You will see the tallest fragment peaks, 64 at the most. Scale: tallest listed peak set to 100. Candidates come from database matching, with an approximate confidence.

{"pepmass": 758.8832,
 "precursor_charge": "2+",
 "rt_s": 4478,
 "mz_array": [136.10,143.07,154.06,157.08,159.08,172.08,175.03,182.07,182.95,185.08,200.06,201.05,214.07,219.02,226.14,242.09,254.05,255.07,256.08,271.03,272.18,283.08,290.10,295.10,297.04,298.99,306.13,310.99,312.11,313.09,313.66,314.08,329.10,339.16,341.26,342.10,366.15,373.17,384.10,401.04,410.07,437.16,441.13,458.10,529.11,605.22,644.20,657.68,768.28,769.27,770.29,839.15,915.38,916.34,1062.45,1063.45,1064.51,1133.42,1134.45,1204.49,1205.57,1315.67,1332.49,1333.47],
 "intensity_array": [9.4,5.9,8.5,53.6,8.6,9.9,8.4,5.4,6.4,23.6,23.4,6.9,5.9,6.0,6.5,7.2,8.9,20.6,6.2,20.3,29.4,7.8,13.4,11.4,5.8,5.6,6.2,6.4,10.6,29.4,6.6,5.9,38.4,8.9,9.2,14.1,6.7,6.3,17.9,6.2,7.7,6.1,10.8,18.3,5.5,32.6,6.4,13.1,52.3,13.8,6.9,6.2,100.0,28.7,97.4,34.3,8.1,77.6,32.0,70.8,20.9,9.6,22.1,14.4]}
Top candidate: AIQAAFFYFE[Carbamidomethyl]PR
How sure: fair, 70%
Other contenders: none of these (speculative, 30%)
Measured neutral mass: 1515.752 Da
Peak labels: y6 (915.38), y7 (1062.45), y8 (1133.42), y9 (1204.49), a2 (157.08), y5 (768.28), y7+i (1063.45), y4 (605.22), y8+i (1134.45), y2 (272.18), b3 (313.09), y6+i (916.34), b2 (185.08), y10 (1332.49), y9+i (1205.57), y2-NH3 (255.07), y3 or y6^2 (458.10), b4 (384.10), y10+i (1333.47), y5+i (769.27), b3-H2O (295.10), y3-NH3 (441.13), imm(Y) (136.10), y2-H2O (254.05), y1 (175.03), b4-H2O (366.15), b5-H2O (437.16)

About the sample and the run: Digestion protease: trypsin. Fragmentation was done with HCD. Low-resolution MS/MS; allow 0.5 m/z on fragment masses.